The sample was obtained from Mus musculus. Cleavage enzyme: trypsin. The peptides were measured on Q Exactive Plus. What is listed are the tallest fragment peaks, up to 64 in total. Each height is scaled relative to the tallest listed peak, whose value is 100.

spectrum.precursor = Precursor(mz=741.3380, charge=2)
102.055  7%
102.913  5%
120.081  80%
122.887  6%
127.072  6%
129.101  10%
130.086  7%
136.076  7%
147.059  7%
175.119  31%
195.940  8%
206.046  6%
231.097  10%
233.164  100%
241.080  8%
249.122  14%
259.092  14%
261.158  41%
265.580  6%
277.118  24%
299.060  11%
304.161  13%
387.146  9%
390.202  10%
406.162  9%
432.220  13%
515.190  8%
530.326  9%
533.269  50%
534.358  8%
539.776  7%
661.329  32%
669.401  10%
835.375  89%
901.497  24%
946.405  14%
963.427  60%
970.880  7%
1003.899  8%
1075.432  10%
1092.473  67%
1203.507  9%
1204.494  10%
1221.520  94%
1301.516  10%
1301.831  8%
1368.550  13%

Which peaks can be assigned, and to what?
175.119: y1+ +R, 304.161: y2+ +E, 432.220: y3+ +Q, 533.269: y4+ +T, 661.329: y5+ +Q, 835.375: y6+ +C(pam), 963.427: y7+ +Q, 1092.473: y8+ +E, 1221.520: y9+ +E, 261.158: b2+ +IF, 390.202: b3+ +E, 946.405: y7-NH3+, 1075.432: y8-NH3+, 1203.507: y9-H2O+, 1204.494: y9-NH3+, 233.164: a2+, 231.097: int EE-CO, 241.080: int EE-H2O, 249.122: int FE-CO, 259.092: int EE, 277.118: int FE, 406.162: int FEE, 102.055: imm. E, 120.081: imm. F

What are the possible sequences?
IFEEQC(pam)QTQER - good

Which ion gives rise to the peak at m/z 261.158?
Identity of m/z 261.158: b2+ - the first 2 residues (IF), charge 1+.